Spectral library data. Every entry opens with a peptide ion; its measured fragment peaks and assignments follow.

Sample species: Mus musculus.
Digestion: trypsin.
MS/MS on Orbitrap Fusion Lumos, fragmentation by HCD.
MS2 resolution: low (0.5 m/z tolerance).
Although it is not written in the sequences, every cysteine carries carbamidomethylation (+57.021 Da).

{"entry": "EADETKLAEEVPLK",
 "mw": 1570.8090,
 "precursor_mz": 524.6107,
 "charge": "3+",
 "msms": [[246.2, 1.00], [357.2, 0.78, "y3"], [686.6, 0.50, "y12 2+"], [147.1, 0.45, "y1"], [136.1, 0.44], [129.1, 0.44, "y1-H2O"], [564.5, 0.39, "y10 2+"], [714.4, 0.31, "y6"], [785.3, 0.29, "y7"], [183.1, 0.29, "b2-H2O"], [620.0, 0.29], [155.1, 0.25], [456.2, 0.23, "y4"], [173.1, 0.22, "a2"], [585.3, 0.21, "y5"], [247.1, 0.21], [358.1, 0.21, "y3 iso1"], [513.9, 0.19, "y9 2+"], [769.3, 0.19], [898.4, 0.18, "y8"], [547.3, 0.17], [298.1, 0.17, "b3-H2O"], [528.2, 0.17, "b5-H2O"], [279.1, 0.16], [786.4, 0.15, "y7 iso1"], [715.4, 0.15, "y6 iso1"], [102.1, 0.15], [680.3, 0.15], [842.3, 0.14], [629.0, 0.14, "y11 2+"], [446.1, 0.14], [710.3, 0.14], [245.1, 0.14], [201.1, 0.14, "b2"], [507.2, 0.13], [130.1, 0.13], [721.9, 0.13, "y13 2+"], [230.1, 0.13], [679.2, 0.13], [711.3, 0.12]]}
Est. probability: 99%

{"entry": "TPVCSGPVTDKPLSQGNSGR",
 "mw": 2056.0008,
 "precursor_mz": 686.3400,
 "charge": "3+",
 "msms": [[915.4, 1.00, "y9"], [880.7, 0.97, "y17 2+"], [800.6, 0.67, "y16 2+"], [653.0, 0.62, "y19 3+"], [916.4, 0.44, "y9 iso1"], [881.6, 0.41], [930.2, 0.38, "y18 2+"], [757.1, 0.37, "y15 2+"], [129.1, 0.37], [458.2, 0.35, "b4"], [705.3, 0.31, "y7"], [728.5, 0.25, "y14 2+"], [199.2, 0.22, "b2"], [171.1, 0.19, "a2"], [917.3, 0.18], [662.3, 0.17], [801.6, 0.16], [522.4, 0.16, "y10 2+"], [298.1, 0.16, "b3"], [818.3, 0.16, "y8"], [490.2, 0.15, "y5"], [169.1, 0.15], [680.7, 0.14, "precursor-H2O 3+"], [706.3, 0.14, "y7 iso1"], [931.1, 0.14], [630.4, 0.13, "y12 2+"], [618.3, 0.12, "y6"], [758.0, 0.12], [459.0, 0.11, "b4 iso1"], [729.5, 0.11], [226.1, 0.11], [669.2, 0.10], [871.7, 0.10], [798.3, 0.10, "b8"], [677.4, 0.10], [602.1, 0.10, "b6"], [357.1, 0.10], [872.6, 0.09], [678.5, 0.09], [147.2, 0.09]]}
Est. probability: 99%